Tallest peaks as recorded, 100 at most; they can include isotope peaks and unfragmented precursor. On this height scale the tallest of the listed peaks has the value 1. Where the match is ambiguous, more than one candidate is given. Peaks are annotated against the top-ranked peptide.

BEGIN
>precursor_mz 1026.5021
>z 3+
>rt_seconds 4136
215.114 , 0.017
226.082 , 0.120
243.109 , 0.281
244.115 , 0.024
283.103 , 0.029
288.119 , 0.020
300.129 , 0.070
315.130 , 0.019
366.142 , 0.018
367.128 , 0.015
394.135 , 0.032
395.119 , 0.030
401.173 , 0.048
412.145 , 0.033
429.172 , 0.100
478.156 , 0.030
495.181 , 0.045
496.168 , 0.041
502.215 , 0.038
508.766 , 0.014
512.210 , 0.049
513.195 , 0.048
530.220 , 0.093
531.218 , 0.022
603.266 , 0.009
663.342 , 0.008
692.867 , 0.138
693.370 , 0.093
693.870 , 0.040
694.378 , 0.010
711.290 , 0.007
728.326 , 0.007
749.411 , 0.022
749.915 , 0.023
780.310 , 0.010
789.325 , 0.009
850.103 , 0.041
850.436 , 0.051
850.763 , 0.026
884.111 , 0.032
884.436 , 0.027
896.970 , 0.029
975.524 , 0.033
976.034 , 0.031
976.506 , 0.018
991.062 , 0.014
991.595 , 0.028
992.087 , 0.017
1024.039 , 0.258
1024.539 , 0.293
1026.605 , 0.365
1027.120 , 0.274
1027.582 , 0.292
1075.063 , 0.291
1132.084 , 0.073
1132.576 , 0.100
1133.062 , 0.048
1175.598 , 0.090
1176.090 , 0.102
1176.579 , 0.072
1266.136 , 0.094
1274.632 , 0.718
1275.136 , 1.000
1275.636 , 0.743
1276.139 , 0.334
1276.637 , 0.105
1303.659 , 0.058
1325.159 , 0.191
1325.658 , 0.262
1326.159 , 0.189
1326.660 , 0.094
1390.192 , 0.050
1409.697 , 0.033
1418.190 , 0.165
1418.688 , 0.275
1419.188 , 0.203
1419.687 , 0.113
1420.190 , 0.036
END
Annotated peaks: [(215.114, "a2"), (226.082, "b2-NH3"), (243.109, "b2"), (244.115, "b2 iso1"), (283.103, "b3-NH3"), (288.119, "internal GET"), (300.129, "b3"), (315.130, "internal QGE"), (412.145, "b4-NH3"), (429.172, "b4"), (502.215, "internal PTSDT"), (508.766, "y9^2"), (512.210, "b5-H2O"), (513.195, "b5-NH3"), (530.220, "b5"), (692.867, "y13^2"), (693.370, "y13^2 iso1"), (693.870, "y13^2 iso2"), (711.290, "b7-NH3"), (728.326, "b7"), (749.411, "y14^2"), (749.915, "y14^2 iso1"), (975.524, "y18^2"), (976.034, "y18^2 iso1"), (1024.039, "y19^2"), (1024.539, "y19^2 iso1"), (1132.084, "y21^2"), (1175.598, "y22^2"), (1176.090, "y22^2 iso1"), (1266.136, "y24-NH3^2"), (1274.632, "y24^2"), (1275.136, "y24^2 iso1"), (1275.636, "y24^2 iso2"), (1276.139, "y24^2 iso3"), (1325.159, "y25^2"), (1325.658, "y25^2 iso1"), (1326.159, "y25^2 iso2"), (1326.660, "y25^2 iso3"), (1409.697, "y27-NH3^2"), (1418.190, "y27^2"), (1418.688, "y27^2 iso1"), (1419.188, "y27^2 iso2"), (1419.687, "y27^2 iso3")]
Interpretation: NQGETPTSDTPGTFFLPASLSANNTPTRR
Probability: 0.90
Close rivals: -
PTMs: none
Elemental formula: C131H205N39O47
Intensity explained: 74%
Bond coverage: 11 of 28
Organism: Mus musculus
Neutral mass: 3076.484 Da

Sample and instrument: Sample organism: Mus musculus. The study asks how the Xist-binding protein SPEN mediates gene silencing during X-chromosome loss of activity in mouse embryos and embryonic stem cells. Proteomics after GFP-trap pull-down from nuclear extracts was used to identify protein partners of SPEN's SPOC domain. Conditions of this sample: material: nuclear extract; extract: GFP-trap immunoprecipitate. Digestion of the proteins employed trypsin. Measured on Q Exactive HF-X (HCD).